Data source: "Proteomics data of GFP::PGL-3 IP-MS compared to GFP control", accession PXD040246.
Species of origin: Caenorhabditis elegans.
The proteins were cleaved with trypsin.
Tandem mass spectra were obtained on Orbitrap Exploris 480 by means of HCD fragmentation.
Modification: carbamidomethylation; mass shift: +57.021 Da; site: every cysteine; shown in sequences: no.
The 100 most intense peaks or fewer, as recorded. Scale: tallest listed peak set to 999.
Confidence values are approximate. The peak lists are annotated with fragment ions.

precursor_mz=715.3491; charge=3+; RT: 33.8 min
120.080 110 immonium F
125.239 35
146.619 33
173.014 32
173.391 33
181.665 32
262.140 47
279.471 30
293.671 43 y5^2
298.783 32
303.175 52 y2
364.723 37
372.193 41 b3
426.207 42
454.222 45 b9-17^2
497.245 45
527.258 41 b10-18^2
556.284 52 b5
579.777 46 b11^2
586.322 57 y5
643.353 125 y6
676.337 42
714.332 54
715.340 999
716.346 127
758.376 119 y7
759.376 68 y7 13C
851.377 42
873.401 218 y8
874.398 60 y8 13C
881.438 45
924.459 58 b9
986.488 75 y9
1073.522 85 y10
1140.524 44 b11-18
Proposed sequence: SQRPSPPSSFSLDDGPSVQR (99%)
Modifications: none
Molecular formula: C90H142N28O33
Protein match: Secreted protein (CELE_Y41D4B.6, A0A3B1DQC8)
Position in protein: 324-343
Measured neutral mass: 2143.025 Da
Residues the ladder does not order: S1-R3, P4-S5, P6-S9, P16-V18, Q19-R20